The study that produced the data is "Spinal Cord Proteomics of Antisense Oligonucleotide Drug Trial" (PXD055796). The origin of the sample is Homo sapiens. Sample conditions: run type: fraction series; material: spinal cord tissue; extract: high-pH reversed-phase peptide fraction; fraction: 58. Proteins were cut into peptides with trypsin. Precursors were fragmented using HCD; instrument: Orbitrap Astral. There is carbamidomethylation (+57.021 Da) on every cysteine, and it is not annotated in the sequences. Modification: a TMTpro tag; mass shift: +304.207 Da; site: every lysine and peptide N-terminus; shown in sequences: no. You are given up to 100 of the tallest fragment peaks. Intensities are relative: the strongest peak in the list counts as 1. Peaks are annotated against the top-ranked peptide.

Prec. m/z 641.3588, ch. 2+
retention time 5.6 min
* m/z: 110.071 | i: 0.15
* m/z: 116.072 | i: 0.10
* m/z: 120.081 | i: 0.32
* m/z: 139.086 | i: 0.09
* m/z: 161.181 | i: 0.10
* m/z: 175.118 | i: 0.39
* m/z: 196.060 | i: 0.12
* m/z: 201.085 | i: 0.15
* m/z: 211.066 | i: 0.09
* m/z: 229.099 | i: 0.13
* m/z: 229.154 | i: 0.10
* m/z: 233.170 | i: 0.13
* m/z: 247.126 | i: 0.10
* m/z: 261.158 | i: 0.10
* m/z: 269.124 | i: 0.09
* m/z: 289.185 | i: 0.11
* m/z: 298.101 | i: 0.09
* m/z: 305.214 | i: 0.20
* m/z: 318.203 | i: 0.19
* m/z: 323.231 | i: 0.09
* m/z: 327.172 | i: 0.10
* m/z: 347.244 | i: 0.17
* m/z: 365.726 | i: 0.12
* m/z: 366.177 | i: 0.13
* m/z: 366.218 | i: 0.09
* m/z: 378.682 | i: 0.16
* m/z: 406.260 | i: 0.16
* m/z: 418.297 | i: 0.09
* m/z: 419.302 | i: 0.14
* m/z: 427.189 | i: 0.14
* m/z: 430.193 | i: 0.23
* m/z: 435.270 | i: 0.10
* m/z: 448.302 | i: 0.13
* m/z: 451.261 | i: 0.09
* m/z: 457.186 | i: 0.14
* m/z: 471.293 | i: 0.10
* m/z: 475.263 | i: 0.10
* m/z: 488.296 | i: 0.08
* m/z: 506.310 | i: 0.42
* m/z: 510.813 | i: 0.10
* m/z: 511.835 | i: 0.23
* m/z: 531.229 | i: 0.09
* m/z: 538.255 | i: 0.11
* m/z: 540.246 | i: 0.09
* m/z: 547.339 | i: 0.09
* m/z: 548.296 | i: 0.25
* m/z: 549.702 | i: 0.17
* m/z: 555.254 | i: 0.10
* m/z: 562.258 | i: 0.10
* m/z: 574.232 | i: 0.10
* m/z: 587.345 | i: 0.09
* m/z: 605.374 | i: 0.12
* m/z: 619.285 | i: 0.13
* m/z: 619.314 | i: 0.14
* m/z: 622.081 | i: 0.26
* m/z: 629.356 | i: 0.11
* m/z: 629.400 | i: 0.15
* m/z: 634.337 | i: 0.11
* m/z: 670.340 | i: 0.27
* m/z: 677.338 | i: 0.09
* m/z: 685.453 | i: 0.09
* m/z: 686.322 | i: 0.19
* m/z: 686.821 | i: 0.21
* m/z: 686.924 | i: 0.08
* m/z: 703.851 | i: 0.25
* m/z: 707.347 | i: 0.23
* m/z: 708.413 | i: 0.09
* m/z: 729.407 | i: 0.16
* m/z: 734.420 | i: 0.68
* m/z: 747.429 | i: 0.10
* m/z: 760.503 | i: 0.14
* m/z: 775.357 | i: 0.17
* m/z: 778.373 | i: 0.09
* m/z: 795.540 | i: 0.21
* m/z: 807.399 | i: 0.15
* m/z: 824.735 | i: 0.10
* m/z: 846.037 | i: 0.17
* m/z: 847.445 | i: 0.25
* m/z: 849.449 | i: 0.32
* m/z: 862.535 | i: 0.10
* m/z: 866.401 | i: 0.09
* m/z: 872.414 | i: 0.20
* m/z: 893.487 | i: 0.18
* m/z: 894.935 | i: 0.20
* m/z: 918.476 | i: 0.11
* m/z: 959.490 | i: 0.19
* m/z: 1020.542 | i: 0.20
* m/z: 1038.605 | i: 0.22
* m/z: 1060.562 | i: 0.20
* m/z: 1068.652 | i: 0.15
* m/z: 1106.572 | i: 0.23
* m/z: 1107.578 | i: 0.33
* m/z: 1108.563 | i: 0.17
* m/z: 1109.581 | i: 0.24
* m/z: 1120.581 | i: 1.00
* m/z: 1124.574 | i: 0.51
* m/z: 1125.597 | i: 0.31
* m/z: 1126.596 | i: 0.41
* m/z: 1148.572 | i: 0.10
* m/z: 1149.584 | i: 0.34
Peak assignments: 120.081 (F immonium); 175.118 (y1); 305.214 (cleaved tag); 435.270 (y3); 488.296 (y4-H2O); 506.310 (y4); 548.296 (b2); 605.374 (y5); 677.338 (b3); 734.420 (y6); 847.445 (b5); 849.449 (y7)
Putative IDs:
  QDEVAFLR 99%
Mods: only the fixed ones
Error: -1.5 ppm
Bonds covered: 6 of 7
Protein: Neurofilament medium polypeptide (NEFM, P07197)
Residues: 228-235
Organism: Homo sapiens
Neutral mass: 1280.703 Da
Cleavage: one end was not made by the enzyme